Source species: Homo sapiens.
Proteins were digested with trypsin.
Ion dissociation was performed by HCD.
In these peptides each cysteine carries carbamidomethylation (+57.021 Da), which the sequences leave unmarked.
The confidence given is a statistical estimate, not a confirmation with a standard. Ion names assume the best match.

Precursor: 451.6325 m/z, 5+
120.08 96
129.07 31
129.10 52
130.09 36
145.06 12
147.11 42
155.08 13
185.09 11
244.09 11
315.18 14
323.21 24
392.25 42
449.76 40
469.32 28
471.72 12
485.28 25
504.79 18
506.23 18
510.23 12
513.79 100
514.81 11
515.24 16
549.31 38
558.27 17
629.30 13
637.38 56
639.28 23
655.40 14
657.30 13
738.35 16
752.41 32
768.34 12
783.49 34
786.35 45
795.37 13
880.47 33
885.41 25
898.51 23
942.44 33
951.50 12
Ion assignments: nothing assigned
Call: not identified
Observed mass: 2253.126 Da